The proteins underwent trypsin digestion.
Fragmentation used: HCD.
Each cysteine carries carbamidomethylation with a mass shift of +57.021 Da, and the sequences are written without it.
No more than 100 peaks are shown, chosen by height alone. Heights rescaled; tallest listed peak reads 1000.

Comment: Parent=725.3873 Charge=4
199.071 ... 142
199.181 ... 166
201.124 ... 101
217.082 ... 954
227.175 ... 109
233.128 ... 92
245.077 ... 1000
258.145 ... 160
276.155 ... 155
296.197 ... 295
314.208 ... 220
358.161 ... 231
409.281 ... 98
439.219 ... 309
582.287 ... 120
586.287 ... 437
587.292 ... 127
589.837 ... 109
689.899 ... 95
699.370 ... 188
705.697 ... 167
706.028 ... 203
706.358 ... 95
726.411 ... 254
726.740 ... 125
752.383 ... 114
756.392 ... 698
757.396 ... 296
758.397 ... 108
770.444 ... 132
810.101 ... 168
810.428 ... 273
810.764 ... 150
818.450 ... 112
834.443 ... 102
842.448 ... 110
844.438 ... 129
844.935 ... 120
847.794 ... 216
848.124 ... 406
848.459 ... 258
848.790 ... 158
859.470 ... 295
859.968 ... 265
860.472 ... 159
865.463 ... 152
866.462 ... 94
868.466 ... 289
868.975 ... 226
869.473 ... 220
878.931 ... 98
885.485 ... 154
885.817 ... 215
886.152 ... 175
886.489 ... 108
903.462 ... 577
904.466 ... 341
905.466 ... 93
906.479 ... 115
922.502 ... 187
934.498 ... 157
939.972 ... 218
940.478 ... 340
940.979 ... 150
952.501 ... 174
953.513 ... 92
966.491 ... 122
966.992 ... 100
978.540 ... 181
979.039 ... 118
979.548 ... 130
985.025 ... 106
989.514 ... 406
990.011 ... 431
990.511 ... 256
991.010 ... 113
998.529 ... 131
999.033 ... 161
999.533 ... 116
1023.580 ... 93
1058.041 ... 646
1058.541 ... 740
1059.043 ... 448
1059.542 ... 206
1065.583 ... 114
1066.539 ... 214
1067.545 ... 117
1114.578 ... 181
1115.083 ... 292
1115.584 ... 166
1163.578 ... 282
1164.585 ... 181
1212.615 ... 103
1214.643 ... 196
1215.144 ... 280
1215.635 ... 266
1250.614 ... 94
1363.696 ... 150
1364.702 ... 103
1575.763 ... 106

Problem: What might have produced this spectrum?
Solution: DEILSLIHVFRPDISPYFGLFYEK
Assignment confidence: good

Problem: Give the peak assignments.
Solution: 245.077 b2 | 217.082 a2 | 1058.541 y17^2+ isotope | 756.392 y6 | 1058.041 y17^2+ | 903.462 y7 | 1059.043 y17^2+ 2nd isotope | 586.287 y4 | 990.011 y16^2+ isotope | 848.124 y21^3+ isotope | 989.514 y16^2+ | 904.466 y7 isotope | 940.478 y15^2+ isotope | 439.219 y3 | 757.396 y6 isotope | 296.197 int(ILS-H2O) | 859.470 b15-H2O^2+ | 1115.083 y18^2+ isotope | 868.466 b15^2+ | 1163.578 y9 | 1215.144 y20^2+ isotope | 810.428 y20^3+ isotope | 1215.635 y20^2+ 2nd isotope | 859.968 b15-H2O^2+ isotope | 848.459 y21^3+ 2nd isotope | 990.511 y16^2+ 2nd isotope | 358.161 b3 | 868.975 b15^2+ isotope | 314.208 int(ILS) | 869.473 b15^2+ 2nd isotope | 939.972 y15^2+ | 847.794 y21^3+ | 885.817 y22^3+ isotope | 1066.539 y8 | 1059.542 y17^2+ 3rd isotope | 706.028 y17^3+ isotope | 1214.643 y20^2+ | 699.370 y5 | 1114.578 y18^2+ | 1164.585 y9 isotope | 886.152 y22^3+ 2nd isotope | 810.101 y20^3+ | 705.697 y17^3+ | 199.181 int(IL-CO) | 1115.584 y18^2+ 2nd isotope | 999.033 b17^2+ isotope | 258.145 y2-H2O | 860.472 b15-H2O^2+ 2nd isotope | 848.790 y21^3+ 3rd isotope | 276.155 y2 | 885.485 y22^3+ | 940.979 y15^2+ 2nd isotope | 810.764 y20^3+ 2nd isotope | 1363.696 y11 | 998.529 b17^2+ | 587.292 y4 isotope | 582.287 y9^2+ | 1067.545 y8 isotope | 999.533 b17^2+ 2nd isotope | 991.010 y16^2+ 3rd isotope | 227.175 int(IL) | 758.397 y6 2nd isotope | 886.489 y22^3+ 3rd isotope | 1575.763 y13 | 1364.702 y11 isotope | 201.124 int(LS) | 706.358 y17^3+ 2nd isotope | 1250.614 y10 | 905.466 y7 2nd isotope

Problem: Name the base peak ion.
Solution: m/z 245.077 is identified as b2, representing the first 2 residues (DE), charge 1+.

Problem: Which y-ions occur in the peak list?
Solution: y2, y3, y4, y5, y6, y7, y8, y9, y10, y11, y13, y15, y16, y17, y18, y20, y21 and y22.

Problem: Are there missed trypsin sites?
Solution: Count: 0.

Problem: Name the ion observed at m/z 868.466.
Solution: The signal at m/z 868.466 corresponds to b15^2+, namely the first 15 residues (DEILSLIHVFRPDIS), charge 2+.